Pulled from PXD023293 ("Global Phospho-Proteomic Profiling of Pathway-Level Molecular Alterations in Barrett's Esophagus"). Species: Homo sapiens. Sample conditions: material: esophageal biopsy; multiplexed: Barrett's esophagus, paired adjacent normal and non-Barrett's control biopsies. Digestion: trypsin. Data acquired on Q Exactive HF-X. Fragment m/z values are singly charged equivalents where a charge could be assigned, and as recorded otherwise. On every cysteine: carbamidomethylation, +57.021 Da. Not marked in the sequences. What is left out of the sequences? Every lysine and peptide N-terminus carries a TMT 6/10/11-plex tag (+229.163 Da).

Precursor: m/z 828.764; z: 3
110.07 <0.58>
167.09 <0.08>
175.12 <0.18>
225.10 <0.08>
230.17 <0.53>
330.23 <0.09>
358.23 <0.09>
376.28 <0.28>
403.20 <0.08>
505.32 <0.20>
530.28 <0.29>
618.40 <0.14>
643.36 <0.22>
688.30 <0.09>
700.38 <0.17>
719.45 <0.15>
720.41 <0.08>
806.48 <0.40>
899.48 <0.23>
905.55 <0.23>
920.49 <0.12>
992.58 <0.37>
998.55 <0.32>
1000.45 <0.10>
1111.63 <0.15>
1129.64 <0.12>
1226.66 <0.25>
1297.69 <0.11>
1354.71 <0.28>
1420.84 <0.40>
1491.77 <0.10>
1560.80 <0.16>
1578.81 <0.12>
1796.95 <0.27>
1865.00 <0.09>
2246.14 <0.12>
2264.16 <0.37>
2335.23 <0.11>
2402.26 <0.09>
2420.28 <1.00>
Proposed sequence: QM[Oxidation]DTNNDGKLSLEEFIR
P(correct): 90%
PTMs: oxidation on M2; Elemental formula: C100[13C]8H176N26[15N]2O36S; Explained intensity: 17%; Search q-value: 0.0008
Identified fragments: 230.17: whole tag, 1420.84: y10, 175.12: y1, 1000.45: b7-CH4SO, 330.23: a1, 358.23: b1, 1865.00: y14